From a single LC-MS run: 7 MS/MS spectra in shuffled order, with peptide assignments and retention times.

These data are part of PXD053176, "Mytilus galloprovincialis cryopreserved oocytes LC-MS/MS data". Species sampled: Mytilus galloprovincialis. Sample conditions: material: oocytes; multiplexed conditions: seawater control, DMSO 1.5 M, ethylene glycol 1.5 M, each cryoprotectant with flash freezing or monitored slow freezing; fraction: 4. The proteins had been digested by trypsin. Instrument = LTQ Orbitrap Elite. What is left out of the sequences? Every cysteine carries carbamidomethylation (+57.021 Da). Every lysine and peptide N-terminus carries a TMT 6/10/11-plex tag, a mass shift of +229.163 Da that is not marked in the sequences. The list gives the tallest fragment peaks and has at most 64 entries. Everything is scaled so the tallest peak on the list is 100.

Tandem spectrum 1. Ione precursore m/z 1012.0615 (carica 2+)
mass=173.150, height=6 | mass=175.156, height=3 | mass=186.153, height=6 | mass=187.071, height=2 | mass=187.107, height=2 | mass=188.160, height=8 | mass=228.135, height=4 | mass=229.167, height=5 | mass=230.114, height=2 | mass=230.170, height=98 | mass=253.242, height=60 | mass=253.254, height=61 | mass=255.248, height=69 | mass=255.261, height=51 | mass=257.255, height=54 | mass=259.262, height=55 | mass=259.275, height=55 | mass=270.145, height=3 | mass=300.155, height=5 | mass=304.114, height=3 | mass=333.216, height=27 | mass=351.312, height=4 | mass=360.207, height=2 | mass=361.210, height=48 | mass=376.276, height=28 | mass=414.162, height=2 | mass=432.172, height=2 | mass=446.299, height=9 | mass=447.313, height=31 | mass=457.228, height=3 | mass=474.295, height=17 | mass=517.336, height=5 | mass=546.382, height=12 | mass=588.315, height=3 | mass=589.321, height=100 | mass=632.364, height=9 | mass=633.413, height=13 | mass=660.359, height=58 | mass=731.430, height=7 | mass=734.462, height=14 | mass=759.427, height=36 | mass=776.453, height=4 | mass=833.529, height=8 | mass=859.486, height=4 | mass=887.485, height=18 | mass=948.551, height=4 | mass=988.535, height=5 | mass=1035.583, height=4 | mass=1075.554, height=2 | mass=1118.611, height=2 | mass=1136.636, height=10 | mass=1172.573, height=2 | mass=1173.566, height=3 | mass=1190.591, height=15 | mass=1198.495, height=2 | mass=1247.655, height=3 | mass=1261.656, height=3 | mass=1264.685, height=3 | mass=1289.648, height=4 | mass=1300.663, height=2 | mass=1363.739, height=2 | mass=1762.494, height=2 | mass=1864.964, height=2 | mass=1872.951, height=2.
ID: MIDAVQTSDVTSVAK (confidence 99%)
Ion assignments: y1 376.276 | y2 447.313 | y3 546.382 | y4 633.413 | y5 734.462 | y6 833.529 | y7 948.551 | y8 1035.583 | y9 1136.636 | y10 1264.685 | b1 361.210 | b2 474.295 | b3 589.321 | b4 660.359 | b5 759.427 | b6 887.485 | b7 988.535 | b8 1075.554 | b9 1190.591 | b10 1289.648 | b9-H2O 1172.573 | b9-NH3 1173.566 | a1 333.216 | a2 446.299 | a4 632.364 | a5 731.430 | a6 859.486 | a10 1261.656 | internal-DA 187.071 | internal-SV 187.107 | internal-VQ 228.135 | internal-QT 230.114 | internal-IDA 300.155 | internal-TSD 304.114 | internal-QTSD 432.172 | cleaved tag 230.170
Elution time: 122.3 minutes

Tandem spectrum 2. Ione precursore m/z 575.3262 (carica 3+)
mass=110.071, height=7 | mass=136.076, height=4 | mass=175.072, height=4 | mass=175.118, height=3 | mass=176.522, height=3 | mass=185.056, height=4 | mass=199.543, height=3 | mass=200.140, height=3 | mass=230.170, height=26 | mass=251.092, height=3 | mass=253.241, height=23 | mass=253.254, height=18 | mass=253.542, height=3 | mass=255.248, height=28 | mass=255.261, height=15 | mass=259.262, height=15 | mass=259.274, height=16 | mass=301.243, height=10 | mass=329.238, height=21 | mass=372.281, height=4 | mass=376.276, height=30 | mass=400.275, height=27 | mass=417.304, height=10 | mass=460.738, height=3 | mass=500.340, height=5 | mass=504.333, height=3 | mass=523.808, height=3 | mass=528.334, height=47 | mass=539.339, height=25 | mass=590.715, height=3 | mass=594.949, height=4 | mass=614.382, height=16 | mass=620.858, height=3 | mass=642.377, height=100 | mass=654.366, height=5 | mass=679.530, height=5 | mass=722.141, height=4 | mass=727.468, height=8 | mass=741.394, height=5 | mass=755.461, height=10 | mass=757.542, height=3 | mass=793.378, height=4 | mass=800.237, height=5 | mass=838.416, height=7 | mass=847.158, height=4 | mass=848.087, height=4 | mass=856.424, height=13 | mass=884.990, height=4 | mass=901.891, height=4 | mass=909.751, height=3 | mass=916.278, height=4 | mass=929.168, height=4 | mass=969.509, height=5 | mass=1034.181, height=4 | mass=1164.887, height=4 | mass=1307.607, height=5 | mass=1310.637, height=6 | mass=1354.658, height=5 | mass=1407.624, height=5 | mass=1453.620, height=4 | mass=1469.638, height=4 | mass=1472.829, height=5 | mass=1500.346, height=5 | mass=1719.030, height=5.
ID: VAQNILDSDYK (confidence 99%)
Ion assignments: y1 376.276 | y2 539.339 | y3 654.366 | y4 741.394 | y5 856.424 | y6 969.509 | b1 329.238 | b2 400.275 | b3 528.334 | b4 642.377 | b5 755.461 | y5-H2O 838.416 | a1 301.243 | a2 372.281 | a3 500.340 | a4 614.382 | a5 727.468 | imm. Y 136.076 | cleaved tag 230.170
Elution time: 119.4 minutes

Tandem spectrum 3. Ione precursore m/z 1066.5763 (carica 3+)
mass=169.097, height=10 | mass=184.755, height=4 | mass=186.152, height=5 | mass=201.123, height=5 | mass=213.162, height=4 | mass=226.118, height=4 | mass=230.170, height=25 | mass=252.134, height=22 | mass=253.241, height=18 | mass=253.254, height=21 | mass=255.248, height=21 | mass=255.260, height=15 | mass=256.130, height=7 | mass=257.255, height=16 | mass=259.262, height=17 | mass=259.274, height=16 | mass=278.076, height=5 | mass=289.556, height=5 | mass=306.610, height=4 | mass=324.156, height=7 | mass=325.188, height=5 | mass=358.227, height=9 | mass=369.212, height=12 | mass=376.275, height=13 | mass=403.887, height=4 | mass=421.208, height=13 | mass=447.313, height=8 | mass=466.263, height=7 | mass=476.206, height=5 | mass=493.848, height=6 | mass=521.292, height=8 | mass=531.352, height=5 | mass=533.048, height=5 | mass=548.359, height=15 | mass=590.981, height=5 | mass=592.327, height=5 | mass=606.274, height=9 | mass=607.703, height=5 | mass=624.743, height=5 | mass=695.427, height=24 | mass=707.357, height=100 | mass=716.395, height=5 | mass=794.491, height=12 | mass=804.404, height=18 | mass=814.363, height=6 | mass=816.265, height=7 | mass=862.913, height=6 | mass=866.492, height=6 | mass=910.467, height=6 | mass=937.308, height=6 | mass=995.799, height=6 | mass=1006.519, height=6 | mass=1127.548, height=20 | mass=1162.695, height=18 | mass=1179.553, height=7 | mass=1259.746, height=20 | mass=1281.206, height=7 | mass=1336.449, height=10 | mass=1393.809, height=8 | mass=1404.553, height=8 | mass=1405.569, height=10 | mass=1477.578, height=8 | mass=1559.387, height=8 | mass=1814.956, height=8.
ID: QYADPPPEPATVVEQSPPGTLVFTAK (confidence 99%)
Ion assignments: y1 376.275 | y2 447.313 | y3 548.359 | y4 695.427 | y5 794.491 | y9 1162.695 | y10 1259.746 | b1 358.227 | b2 521.292 | b3 592.327 | b4 707.357 | b5 804.404 | b8 1127.548 | internal-PPG 252.134 | internal-PGT 256.130 | internal-PPE 324.156 | internal-PATV 369.212 | internal-PPPE 421.208 | internal-PPGTL 466.263 | cleaved tag 230.170
Elution time: 152.9 minutes

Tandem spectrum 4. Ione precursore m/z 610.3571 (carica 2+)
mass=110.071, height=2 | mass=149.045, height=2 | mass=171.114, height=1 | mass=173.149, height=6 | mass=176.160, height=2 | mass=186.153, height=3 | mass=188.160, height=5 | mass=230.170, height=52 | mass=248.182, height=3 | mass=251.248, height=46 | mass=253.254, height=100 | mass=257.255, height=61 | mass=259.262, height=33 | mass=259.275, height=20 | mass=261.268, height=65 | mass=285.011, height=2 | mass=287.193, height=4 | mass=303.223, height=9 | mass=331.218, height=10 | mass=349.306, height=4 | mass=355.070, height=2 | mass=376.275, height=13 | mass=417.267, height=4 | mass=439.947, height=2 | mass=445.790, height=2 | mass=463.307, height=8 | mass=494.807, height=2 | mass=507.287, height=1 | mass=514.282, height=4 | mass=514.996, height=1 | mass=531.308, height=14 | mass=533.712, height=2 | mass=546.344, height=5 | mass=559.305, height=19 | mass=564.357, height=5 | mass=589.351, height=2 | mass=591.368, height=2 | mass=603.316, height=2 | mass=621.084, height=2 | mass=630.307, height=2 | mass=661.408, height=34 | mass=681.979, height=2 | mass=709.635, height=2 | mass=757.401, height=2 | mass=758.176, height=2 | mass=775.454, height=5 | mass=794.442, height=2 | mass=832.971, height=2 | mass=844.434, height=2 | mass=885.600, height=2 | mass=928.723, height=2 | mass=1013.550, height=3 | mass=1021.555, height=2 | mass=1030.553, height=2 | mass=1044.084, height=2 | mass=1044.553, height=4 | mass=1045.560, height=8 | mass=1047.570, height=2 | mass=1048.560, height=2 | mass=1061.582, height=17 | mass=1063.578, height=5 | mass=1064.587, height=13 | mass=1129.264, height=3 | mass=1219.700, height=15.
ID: TNNPTSK (confidence 98%)
Ion assignments: y1 376.275 | y2 463.307 | y3 564.357 | y4 661.408 | y5 775.454 | b1 331.218 | b3 559.305 | b5 757.401 | b6 844.434 | y3-H2O 546.344 | a1 303.223 | a2 417.267 | a3 531.308 | precursor 1219.700 | cleaved tag 230.170
Elution time: 47.7 minutes

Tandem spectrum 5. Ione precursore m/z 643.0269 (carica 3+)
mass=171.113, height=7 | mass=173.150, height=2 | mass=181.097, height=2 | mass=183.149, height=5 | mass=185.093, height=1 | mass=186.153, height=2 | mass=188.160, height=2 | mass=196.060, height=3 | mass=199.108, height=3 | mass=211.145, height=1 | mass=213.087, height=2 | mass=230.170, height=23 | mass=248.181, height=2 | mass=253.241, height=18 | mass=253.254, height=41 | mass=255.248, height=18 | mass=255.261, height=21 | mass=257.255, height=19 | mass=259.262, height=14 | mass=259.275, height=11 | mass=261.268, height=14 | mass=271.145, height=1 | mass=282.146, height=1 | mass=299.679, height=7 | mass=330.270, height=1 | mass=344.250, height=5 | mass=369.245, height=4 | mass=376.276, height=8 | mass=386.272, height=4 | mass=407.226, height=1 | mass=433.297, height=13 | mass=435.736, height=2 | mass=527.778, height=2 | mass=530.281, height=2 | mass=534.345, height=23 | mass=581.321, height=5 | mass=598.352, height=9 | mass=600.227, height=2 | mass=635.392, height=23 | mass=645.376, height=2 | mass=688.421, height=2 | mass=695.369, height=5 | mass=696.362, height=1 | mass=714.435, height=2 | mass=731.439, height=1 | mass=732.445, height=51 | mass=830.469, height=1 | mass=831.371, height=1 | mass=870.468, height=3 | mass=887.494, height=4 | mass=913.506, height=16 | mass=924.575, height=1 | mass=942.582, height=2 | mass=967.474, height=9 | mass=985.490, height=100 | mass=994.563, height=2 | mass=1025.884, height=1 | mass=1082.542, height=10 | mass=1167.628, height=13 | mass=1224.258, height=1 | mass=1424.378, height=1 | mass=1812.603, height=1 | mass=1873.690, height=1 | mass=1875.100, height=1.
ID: RPDNTGDPIPTTGK (confidence 99%)
Ion assignments: y1 376.276 | y2 433.297 | y3 534.345 | y4 635.392 | y5 732.445 | y7 942.582 | b1 386.272 | b3 598.352 | b3++ 299.679 | b5++ 407.226 | b6 870.468 | b6++ 435.736 | b7 985.490 | b8 1082.542 | y5-H2O 714.435 | y7-H2O 924.575 | b3-NH3 581.321 | b4-NH3 695.369 | b7-H2O 967.474 | internal-PT-CO 171.113 | internal-PT-H2O 181.097 | internal-PI-CO 183.149 | internal-PD-CO 185.093 | internal-PT 199.108 | internal-PI 211.145 | internal-PD 213.087 | internal-PDNTGD 600.227 | cleaved tag 230.170
Elution time: 74.6 minutes

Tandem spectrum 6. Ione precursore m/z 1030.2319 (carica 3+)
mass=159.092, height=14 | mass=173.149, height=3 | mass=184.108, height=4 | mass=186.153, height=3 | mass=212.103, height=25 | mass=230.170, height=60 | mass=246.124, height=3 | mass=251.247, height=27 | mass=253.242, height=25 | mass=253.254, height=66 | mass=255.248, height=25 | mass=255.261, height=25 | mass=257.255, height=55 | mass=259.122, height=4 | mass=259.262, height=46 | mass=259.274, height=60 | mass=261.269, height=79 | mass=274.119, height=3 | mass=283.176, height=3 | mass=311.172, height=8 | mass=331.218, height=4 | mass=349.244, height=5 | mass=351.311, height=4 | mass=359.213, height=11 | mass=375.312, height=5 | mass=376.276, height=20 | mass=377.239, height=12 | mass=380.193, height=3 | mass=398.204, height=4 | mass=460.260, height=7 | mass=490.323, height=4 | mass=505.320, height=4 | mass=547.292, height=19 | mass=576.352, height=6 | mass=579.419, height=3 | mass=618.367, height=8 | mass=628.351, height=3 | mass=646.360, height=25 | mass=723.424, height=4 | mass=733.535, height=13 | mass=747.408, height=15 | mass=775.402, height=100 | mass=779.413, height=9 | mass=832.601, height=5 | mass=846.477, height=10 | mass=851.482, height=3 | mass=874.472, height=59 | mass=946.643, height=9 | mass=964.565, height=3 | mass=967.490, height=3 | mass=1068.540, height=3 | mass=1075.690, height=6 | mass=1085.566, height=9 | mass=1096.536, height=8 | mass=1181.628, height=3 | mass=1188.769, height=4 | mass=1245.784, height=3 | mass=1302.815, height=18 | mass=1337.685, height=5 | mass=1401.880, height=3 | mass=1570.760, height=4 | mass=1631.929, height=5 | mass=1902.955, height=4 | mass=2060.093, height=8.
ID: ETSVEVPNVSWDDVGGLENVKK (confidence 99%)
Ion assignments: y1 376.276 | y2 733.535 | y3 832.601 | y4 946.643 | y5 1075.690 | y6 1188.769 | y7 1245.784 | y8 1302.815 | y9 1401.880 | y11 1631.929 | b1 359.213 | b2 460.260 | b3 547.292 | b4 646.360 | b5 775.402 | b6 874.472 | b8 1085.566 | b4-H2O 628.351 | b8-NH3 1068.540 | a1 331.218 | a4 618.367 | a5 747.408 | a6 846.477 | internal-VPN 311.172 | internal-PNVS 398.204 | imm. W 159.092 | cleaved tag 230.170
Elution time: 146.3 minutes

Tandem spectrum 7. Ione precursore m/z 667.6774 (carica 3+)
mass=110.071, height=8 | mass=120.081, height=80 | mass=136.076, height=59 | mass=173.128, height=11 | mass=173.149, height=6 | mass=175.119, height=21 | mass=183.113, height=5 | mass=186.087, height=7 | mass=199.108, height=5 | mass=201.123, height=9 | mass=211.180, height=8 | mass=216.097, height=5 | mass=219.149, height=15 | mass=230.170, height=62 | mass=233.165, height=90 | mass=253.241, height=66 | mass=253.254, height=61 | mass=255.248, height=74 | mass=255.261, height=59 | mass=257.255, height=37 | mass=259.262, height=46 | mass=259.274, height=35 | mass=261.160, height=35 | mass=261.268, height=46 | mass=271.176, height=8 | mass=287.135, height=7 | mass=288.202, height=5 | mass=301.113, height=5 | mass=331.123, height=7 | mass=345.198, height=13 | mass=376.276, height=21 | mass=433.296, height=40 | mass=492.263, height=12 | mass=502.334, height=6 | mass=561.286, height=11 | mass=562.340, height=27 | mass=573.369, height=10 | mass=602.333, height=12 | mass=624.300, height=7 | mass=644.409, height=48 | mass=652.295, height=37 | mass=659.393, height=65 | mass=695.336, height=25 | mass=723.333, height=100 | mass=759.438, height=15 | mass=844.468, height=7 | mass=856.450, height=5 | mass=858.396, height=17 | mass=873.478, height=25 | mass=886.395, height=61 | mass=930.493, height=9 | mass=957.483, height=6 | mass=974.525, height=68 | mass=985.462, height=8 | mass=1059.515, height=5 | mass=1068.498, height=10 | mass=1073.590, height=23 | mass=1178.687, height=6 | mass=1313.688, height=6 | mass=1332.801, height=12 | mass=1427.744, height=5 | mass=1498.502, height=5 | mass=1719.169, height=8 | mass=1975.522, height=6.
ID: DFCAYVTANAPEGK (confidence 99%)
Ion assignments: y1 376.276 | y2 433.296 | y3 562.340 | y4 659.393 | y6 844.468 | b1 345.198 | b2 492.263 | b3 652.295 | b4 723.333 | b5 886.395 | b6 985.462 | b7-H2O 1068.498 | a3 624.300 | a4 695.336 | a5 858.396 | internal-TAN 287.135 | imm. F 120.081 | imm. Y 136.076 | cleaved tag 230.170
Elution time: 121.2 minutes